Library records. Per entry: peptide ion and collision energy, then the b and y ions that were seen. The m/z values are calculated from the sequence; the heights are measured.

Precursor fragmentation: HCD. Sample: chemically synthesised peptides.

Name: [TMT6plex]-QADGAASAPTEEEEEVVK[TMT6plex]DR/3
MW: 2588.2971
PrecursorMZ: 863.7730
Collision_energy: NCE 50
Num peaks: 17
175.119 61 y1
290.146 8 y2
358.229 80 b1
423.274 1 y5(2+)
429.266 30 b2
544.293 91 b3
601.314 100 b4
647.404 4 y3
672.351 88 b5
743.389 40 b6
746.472 3 y4
830.421 21 b7
845.541 4 y5
901.458 7 b8
974.583 2 y6
1103.626 3 y7
1232.668 2 y8

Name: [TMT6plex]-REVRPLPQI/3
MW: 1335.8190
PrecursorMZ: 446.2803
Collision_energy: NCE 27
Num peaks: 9
132.102 42 y1
193.639 6 b1(2+)
258.161 13 b2(2+)
357.213 16 y3
385.745 13 b4(2+)
490.814 39 b6(2+)
539.340 13 b7(2+)
603.369 100 b8(2+)
822.520 3 y7

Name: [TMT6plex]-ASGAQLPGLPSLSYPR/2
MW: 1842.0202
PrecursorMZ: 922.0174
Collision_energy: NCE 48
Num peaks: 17
175.119 30 y1
272.172 32 y2
301.207 46 b1
388.239 30 b2
435.235 9 y3
445.261 53 b3
516.298 77 b4
522.267 10 y4
635.351 5 y5
644.357 100 b5
722.383 4 y6
757.441 34 b6
819.436 10 y7
854.493 2 b7
911.515 11 b8
1086.594 12 y10
1199.678 4 y11

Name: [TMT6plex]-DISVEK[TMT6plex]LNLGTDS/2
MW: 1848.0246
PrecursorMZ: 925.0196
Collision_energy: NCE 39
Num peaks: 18
221.077 4 y2
345.197 100 b1
379.146 1 y4
458.281 27 b2
545.313 40 b3
565.845 23 b6(2+)
622.387 10 b7(2+)
644.382 17 b4
679.408 32 b8(2+)
735.950 6 b9(2+)
764.461 4 b10(2+)
773.424 24 b5
814.985 1 b11(2+)
872.498 6 b12(2+)
1076.615 2 y8
1130.682 2 b6
1205.657 1 y9
1391.758 1 y11

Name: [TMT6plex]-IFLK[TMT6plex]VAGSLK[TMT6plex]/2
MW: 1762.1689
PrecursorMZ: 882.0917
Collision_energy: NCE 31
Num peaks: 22
343.254 63 b1
376.276 100 y1
489.360 9 y2
490.323 13 b2
580.892 7 y7(2+)
594.399 6 b7(2+)
603.407 15 b3
633.413 21 y4
637.434 7 y8(2+)
637.915 6 b8(2+)
694.458 7 b9(2+)
704.450 30 y5
710.968 33 y9(2+)
803.519 58 y6
960.665 57 b4
1059.733 27 b5
1130.770 21 b6
1160.777 16 y7
1187.792 32 b7
1273.861 13 y8
1274.824 15 b8
1420.929 31 y9

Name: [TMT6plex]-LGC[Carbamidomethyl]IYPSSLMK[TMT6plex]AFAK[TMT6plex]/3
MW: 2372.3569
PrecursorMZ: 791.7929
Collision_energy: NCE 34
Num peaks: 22
343.254 77 b1
376.276 100 y1
400.276 18 b2
447.313 32 y2
511.842 23 y5(2+)
560.306 23 b3
577.362 27 y6(2+)
594.381 45 y3
633.904 9 y7(2+)
665.418 50 y4
673.390 64 b4
677.420 14 y8(2+)
769.462 82 y10(2+)
836.454 55 b5
850.994 36 y11(2+)
854.980 36 b11(2+)
890.499 23 b12(2+)
964.033 9 b13(2+)
999.551 14 b14(2+)
1016.062 23 y14(2+)
1107.571 9 b8
1537.918 14 y10

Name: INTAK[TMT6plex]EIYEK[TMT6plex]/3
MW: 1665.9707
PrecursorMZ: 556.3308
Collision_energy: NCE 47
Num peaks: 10
228.134 39 b2
329.182 8 b3
376.276 100 y1
505.318 68 y2
634.387 9 y6(2+)
668.382 91 y3
669.905 3 y7(2+)
781.466 13 y4
886.520 6 b6
910.508 9 y5